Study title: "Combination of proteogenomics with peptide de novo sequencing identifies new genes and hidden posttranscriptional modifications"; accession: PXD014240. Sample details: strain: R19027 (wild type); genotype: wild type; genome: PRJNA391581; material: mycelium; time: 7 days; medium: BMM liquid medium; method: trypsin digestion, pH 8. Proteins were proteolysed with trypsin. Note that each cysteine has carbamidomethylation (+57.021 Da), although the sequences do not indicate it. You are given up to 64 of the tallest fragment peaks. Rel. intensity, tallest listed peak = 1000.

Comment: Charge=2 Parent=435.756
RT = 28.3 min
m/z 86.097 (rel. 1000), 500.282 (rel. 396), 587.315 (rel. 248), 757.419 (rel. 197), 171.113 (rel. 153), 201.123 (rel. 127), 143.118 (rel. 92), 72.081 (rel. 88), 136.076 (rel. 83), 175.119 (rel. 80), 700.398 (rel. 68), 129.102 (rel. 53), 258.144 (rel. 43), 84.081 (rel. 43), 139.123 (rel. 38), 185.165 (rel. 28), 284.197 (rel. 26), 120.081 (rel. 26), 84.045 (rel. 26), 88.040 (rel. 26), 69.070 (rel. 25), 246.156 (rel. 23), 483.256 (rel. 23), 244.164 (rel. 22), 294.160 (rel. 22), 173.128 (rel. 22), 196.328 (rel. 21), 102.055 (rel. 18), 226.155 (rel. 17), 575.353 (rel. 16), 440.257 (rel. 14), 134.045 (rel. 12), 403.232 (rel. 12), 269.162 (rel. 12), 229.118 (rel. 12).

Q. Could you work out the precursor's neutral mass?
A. 869.497 Da, i.e. (m/z − 1.00728) × 2.

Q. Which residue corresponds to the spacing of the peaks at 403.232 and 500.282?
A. The observed gap, 97.050, agrees with the residue mass of proline (P), 97.053.

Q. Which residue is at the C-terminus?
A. R, arginine.

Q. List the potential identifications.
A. TVVAPLDR (confidence 95%)

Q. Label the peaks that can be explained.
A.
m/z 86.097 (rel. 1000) [imm(L/I)], 500.282 (rel. 396) [y(4)], 587.315 (rel. 248) [?], 757.419 (rel. 197) [?], 171.113 (rel. 153) [internal VA], 201.123 (rel. 127) [b(2)], 143.118 (rel. 92) [internal VA-CO], 72.081 (rel. 88) [imm(V)], 136.076 (rel. 83) [?], 175.119 (rel. 80) [y(1)], 700.398 (rel. 68) [?], 129.102 (rel. 53) [?], 258.144 (rel. 43) [?], 84.081 (rel. 43) [?], 139.123 (rel. 38) [?], 185.165 (rel. 28) [?], 284.197 (rel. 26) [?], 120.081 (rel. 26) [?], 84.045 (rel. 26) [?], 88.040 (rel. 26) [imm(D)], 69.070 (rel. 25) [?], 246.156 (rel. 23) [?], 483.256 (rel. 23) [y(4)-NH3], 244.164 (rel. 22) [?], 294.160 (rel. 22) [?], 173.128 (rel. 22) [a(2)], 196.328 (rel. 21) [?], 102.055 (rel. 18) [?], 226.155 (rel. 17) [?], 575.353 (rel. 16) [?], 440.257 (rel. 14) [?], 134.045 (rel. 12) [?], 403.232 (rel. 12) [y(3)], 269.162 (rel. 12) [?], 229.118 (rel. 12) [internal LD].

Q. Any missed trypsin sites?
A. No missed sites.

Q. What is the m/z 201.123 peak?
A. The identity of the m/z 201.123 peak is b(2): the first 2 residues (TV), charge 1+.